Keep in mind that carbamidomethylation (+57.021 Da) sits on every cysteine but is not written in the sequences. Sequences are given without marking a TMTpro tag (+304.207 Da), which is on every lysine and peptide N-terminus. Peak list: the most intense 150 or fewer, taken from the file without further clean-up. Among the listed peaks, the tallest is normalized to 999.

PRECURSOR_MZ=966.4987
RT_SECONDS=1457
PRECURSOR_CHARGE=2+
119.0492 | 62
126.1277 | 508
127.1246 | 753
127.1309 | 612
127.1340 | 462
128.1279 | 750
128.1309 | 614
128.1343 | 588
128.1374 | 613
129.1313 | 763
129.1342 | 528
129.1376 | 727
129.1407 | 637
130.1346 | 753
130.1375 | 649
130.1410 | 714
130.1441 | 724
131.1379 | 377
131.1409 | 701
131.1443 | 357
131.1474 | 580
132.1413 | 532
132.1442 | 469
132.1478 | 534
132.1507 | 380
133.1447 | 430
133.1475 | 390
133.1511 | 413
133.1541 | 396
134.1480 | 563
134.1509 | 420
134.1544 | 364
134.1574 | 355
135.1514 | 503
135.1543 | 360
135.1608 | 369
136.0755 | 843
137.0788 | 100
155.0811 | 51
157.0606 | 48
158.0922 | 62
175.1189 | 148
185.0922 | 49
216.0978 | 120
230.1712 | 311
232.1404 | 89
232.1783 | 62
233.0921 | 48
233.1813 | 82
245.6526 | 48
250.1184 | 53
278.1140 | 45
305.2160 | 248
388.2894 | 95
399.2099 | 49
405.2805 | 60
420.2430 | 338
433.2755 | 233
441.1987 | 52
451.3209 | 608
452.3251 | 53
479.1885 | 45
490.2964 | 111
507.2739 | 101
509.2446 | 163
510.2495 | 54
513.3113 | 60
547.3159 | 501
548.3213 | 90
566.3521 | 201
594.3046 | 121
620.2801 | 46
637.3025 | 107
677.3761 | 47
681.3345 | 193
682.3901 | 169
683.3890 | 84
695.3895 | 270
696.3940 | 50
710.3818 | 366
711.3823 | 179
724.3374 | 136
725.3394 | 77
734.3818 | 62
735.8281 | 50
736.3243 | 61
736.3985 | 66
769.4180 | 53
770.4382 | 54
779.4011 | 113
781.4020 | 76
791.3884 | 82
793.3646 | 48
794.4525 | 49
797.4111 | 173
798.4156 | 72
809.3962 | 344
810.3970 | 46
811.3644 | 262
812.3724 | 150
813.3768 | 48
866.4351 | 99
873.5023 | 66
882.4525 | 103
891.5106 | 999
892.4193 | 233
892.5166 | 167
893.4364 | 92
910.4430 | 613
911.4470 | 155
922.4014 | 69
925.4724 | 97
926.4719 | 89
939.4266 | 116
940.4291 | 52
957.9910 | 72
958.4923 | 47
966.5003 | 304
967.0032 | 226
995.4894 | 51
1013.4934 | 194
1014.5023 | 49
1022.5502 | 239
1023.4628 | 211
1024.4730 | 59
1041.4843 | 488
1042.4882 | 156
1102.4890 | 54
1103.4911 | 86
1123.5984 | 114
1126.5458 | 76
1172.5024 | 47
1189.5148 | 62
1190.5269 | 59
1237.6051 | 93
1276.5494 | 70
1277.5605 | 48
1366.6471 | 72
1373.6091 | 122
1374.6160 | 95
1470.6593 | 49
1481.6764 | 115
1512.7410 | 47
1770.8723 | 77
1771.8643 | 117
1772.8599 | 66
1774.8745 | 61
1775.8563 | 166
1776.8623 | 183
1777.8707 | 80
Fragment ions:
m/z 126.1277: reporter
m/z 127.1246: reporter
m/z 127.1309: reporter
m/z 127.1340: reporter
m/z 128.1279: reporter
m/z 128.1309: reporter
m/z 128.1343: reporter
m/z 128.1374: reporter
m/z 129.1313: reporter
m/z 129.1342: reporter
m/z 129.1376: reporter
m/z 129.1407: reporter
m/z 130.1346: reporter
m/z 130.1375: reporter
m/z 130.1410: reporter
m/z 130.1441: reporter
m/z 131.1379: reporter
m/z 131.1409: reporter
m/z 131.1443: reporter
m/z 131.1474: reporter
m/z 132.1413: reporter
m/z 132.1442: reporter
m/z 132.1478: reporter
m/z 132.1507: reporter
m/z 133.1447: reporter
m/z 133.1475: reporter
m/z 133.1511: reporter
m/z 133.1541: reporter
m/z 134.1480: reporter
m/z 134.1509: reporter
m/z 134.1544: reporter
m/z 134.1574: reporter
m/z 135.1514: reporter
m/z 135.1543: reporter
m/z 135.1608: reporter
m/z 216.0978: internal SQ
m/z 305.2160: intact tag
m/z 420.2430: b(1)
m/z 441.1987: internal PVED
m/z 451.3209: y(1)
m/z 452.3251: y(1) M+1
m/z 507.2739: b(2)
m/z 566.3521: y(2)
m/z 594.3046: b(3)
m/z 677.3761: y(3)-H2O
m/z 681.3345: b(4)
m/z 695.3895: y(3)
m/z 696.3940: y(3) M+1
m/z 781.4020: a(5)
m/z 791.3884: b(5)-H2O
m/z 794.4525: y(4)
m/z 809.3962: b(5)
m/z 810.3970: b(5) M+1
m/z 873.5023: y(5)-H2O
m/z 882.4525: a(6)
m/z 891.5106: y(5)
m/z 892.5166: y(5) M+1
m/z 910.4430: b(6)
m/z 911.4470: b(6) M+1
m/z 957.9910: p-NH3^2
m/z 958.4923: p-NH3^2 M+1
m/z 966.5003: p^2
m/z 967.0032: p^2 M+1
m/z 1013.4934: a(7)
m/z 1014.5023: a(7) M+1
m/z 1022.5502: y(6)
m/z 1041.4843: b(7)
m/z 1042.4882: b(7) M+1
m/z 1123.5984: y(7)
m/z 1237.6051: b(9)
m/z 1366.6471: b(10)
m/z 1481.6764: b(11)
m/z 1512.7410: y(11)
Candidate: DSSSQTMPVEDK (confidence 99%)
Precursor error: +1.3 ppm | Matched intensity: 75% | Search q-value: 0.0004 | Source protein: Cip1-interacting zinc finger protein (CIZ1, Q9ULV3) | Species: Homo sapiens | Observed mass: 1930.983 Da

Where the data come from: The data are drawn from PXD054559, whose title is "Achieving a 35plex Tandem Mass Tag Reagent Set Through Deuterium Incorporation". Species: Homo sapiens. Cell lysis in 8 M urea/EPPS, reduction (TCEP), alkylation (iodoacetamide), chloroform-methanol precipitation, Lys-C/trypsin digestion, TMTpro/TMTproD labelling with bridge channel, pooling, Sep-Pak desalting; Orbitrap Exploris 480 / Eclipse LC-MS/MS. Conditions of this sample: material: cells. The enzyme used for digestion was trypsin. Fragmentation by HCD.